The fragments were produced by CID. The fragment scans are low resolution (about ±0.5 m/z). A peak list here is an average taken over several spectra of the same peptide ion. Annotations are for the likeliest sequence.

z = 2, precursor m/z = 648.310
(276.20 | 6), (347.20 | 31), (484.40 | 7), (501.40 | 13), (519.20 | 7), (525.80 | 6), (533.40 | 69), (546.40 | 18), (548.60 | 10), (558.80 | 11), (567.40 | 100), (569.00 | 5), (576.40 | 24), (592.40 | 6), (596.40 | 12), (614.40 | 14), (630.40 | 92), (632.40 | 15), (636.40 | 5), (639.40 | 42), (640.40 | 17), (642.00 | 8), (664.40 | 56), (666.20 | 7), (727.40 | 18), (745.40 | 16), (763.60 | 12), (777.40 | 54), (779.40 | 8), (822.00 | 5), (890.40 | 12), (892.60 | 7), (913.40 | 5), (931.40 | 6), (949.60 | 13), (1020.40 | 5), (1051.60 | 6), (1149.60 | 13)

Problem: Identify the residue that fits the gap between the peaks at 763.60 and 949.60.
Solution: gap=186.00; residue=tryptophan (W); residue mass=186.08

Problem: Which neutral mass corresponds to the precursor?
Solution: 1294.605 Da, the result of (m/z minus 1.00728) times 2.

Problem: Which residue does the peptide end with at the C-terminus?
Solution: Lysine, K.

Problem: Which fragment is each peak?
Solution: 276.20 [y2]; 347.20 [y3]; 533.40 [y4]; 664.40 [y5]; 777.40 [y6]; 890.40 [y7]; 525.80 [y8^2+]; 576.40 [y9^2+]; 519.20 [b5]; 632.40 [b6]; 763.60 [b7]; 949.60 [b8]; 1020.40 [b9]; 1149.60 [b10]; 567.40 [y9-H2O^2+]; 501.40 [b5-H2O]; 614.40 [b6-H2O]; 745.40 [b7-H2O]; 931.40 [b8-H2O]; 639.40 [parent-H2O^2+]

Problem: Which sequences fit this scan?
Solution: GSTC[+57.0215]ILMWAEK (confidence 99%)

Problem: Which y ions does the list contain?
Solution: y2, y3, y4, y5, y6, y7, y8 and y9.

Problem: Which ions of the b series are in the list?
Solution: b5, b6, b7, b8, b9 and b10.

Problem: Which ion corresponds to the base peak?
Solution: m/z 567.40 is assigned as y9-H2O^2+, that is, the last 9 residues (TCILMWAEK), charge 2+ after loss of water.

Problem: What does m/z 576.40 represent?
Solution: The ion observed at m/z 576.40 is y9^2+. It represents the last 9 residues (TCILMWAEK), charge 2+.